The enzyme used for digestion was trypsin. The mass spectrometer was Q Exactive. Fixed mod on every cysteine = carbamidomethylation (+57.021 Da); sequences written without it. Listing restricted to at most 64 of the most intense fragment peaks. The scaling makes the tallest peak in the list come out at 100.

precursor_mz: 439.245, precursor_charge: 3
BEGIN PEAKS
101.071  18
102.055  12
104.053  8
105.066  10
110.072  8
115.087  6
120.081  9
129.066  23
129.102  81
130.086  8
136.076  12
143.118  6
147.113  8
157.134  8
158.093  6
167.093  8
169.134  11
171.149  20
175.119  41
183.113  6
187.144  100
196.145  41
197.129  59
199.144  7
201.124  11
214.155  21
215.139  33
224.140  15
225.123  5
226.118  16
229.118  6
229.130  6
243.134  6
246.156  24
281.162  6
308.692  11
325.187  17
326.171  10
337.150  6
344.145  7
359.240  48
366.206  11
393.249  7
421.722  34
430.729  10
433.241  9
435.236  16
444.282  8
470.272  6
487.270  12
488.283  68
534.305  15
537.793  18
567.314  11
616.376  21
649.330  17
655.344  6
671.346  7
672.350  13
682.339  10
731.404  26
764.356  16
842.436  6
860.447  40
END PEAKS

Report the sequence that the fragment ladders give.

Converting the precursor at m/z 439.245 (3+) to neutral mass gives 1314.713 Da.

Stepping through the y ions from the C-terminus, beginning from water plus a proton (19.018):
y1 175.119: +156.101 = R
y2 246.156: +71.037 = A
y3 359.240: +113.084 = L/I
y4 488.283: +129.043 = E
y5 616.376: +128.093 = K
y6 731.404: +115.028 = D
y7 860.447: +129.043 = E
Final y -> MH+: 455.27 = a stretch that the mass alone does not identify

Putting the steps together: <gap 455.27>EDKELAR. This is not a full sequence. L = Leu or Ile.

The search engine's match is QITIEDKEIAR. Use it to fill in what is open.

The gap of 455.27 is QITI, calculated 455.274.
Its calculated mass is 1314.714 Da, and the precursor gives 1314.713.

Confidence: high, 99%
Annotation: 175.119 y1 +R; 246.156 y2 +A; 359.240 y3 +I; 488.283 y4 +E; 616.376 y5 +K; 308.692 y5 2+; 731.404 y6 +D; 366.206 y6 2+; 860.447 y7 +E; 430.729 y7 2+; 487.270 y8 2+ +I; 537.793 y9 2+ +T; 158.093 y1-NH3; 229.130 y2-NH3; 470.272 y4-H2O; 842.436 y7-H2O; 421.722 y7-H2O 2+; 224.140 b2-H2O; 225.123 b2-NH3; 325.187 b3-H2O; 326.171 b3-NH3; 567.314 b5-H2O; 682.339 b6-H2O; 101.071 a1; 214.155 a2; 433.241 precursor-H2O 3+; 187.144 int(IT-CO); 197.129 int(IT-H2O); 215.139 int(IT); 243.134 int(IE); 102.055 E immonium